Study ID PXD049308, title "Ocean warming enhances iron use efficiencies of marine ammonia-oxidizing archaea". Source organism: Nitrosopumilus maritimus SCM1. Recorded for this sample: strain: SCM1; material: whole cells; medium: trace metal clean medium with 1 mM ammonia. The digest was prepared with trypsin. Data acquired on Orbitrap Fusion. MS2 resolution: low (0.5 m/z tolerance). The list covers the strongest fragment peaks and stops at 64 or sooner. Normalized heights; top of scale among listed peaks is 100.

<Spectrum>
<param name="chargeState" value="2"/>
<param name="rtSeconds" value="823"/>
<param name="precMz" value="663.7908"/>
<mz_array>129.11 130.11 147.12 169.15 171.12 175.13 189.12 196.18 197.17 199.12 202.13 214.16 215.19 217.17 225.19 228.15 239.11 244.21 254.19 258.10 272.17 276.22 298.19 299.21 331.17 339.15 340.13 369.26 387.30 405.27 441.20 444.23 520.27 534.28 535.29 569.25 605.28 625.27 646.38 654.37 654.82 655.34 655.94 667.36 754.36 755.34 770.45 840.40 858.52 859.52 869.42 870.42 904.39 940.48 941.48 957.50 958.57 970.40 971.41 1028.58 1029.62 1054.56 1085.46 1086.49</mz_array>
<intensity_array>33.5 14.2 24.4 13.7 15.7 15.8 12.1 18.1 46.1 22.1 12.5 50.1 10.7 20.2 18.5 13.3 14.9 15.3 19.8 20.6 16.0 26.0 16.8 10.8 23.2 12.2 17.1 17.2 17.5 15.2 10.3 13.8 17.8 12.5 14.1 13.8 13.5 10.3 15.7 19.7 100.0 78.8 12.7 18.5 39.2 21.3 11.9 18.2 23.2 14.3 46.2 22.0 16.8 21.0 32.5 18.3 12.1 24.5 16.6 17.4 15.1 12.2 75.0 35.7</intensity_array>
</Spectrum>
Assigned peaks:
- y1 +K, 147.12
- y2 +E, 276.22
- y3 +E, 405.27
- y4 +D, 520.27
- y5 +F, 667.36
- y6 +S, 754.36
- y7 +D, 869.42
- y8 +T, 970.40
- y9 +D, 1085.46
- y1-H2O, 129.11
- b2-NH3, 225.19
- b3-H2O, 339.15
- b3-NH3, 340.13
- b4-NH3, 441.20
- b8-H2O, 904.39
- a2, 214.16
- precursor-H2O++, 654.82
- y6 13C, 755.34
- y7 13C, 870.42
- y8 13C, 971.41
- y9 13C, 1086.49
Putative peptide: QIDTDSFDEEK
Confidence: very high, 99%
Mods: none
Share of listed intensity explained: 45%
Source protein: Arsenite methyltransferase (Nmar_0565, A9A248)
Taxon: Nitrosopumilus maritimus
Observed mass: 1325.567 Da